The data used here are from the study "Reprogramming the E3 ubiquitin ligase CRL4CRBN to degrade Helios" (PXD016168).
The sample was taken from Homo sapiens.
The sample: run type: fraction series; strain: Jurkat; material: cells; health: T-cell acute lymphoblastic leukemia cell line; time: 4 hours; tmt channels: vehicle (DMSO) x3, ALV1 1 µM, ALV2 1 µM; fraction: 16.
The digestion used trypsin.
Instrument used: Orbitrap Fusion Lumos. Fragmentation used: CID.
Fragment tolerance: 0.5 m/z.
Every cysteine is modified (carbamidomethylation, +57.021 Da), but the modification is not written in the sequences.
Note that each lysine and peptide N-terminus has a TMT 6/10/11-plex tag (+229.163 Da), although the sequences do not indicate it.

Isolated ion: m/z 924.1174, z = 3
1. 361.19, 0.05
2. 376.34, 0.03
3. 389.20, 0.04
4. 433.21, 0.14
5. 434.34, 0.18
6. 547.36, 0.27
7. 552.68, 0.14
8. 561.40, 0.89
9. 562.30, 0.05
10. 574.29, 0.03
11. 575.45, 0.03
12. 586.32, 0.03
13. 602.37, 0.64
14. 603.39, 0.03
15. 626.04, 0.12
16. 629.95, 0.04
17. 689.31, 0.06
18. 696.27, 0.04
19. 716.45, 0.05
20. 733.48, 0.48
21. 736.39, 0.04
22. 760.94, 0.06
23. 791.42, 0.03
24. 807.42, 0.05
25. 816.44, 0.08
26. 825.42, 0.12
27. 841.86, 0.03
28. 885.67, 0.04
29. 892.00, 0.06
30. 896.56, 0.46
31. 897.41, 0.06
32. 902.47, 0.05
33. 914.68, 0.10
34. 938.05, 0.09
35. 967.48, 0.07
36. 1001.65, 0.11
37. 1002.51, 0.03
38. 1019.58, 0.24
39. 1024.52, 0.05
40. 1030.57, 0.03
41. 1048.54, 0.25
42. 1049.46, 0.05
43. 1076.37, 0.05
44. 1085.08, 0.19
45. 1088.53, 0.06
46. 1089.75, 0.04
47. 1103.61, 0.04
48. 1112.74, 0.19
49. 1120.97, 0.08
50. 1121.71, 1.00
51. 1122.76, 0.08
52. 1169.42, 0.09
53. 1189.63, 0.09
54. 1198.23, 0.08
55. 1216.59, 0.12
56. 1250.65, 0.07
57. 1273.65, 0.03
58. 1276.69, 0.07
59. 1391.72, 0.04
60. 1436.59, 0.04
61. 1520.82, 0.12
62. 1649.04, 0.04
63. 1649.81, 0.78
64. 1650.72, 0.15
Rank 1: GFPAPSQSSTSDEEPGAYWNGK
Probability: 0.99
Lower-ranked matches: none
Modified residues: only the fixed ones
Mass error: +0.6 ppm
Backbone bonds with an ion: 17 of 21
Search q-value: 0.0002
Protein: Cingulin (CGN, Q9P2M7)
Order not fixed by the main ion series: G1-F2, P3-A4, P5-Q7
Identified fragments:
mz,ion
376.34,y1
433.21,y2
434.34,b2
547.36,y3
561.40,y8++
602.37,b4
603.39,b4 isotope
626.04,y9++
629.95,b11-H2O++
716.45,y4-NH3
733.48,y4
760.94,b13++
791.42,y12++
816.44,b14-H2O++
825.42,b14++
841.86,y13++
885.67,y14++
896.56,y5
897.41,y5 isotope
902.47,b16++
914.68,b7
938.05,b17++
967.48,y6
1001.65,b8
1002.51,b8 isotope
1019.58,b18++
1024.52,y7
1085.08,y18++
1088.53,b9
1112.74,b19++
1121.71,y8
1122.76,y8 isotope
1169.42,y20++ or b20++
1189.63,b10
1198.23,b21++
1250.65,y9
1276.69,b11
1391.72,b12
1520.82,b13
1649.81,b14
1650.72,b14 isotope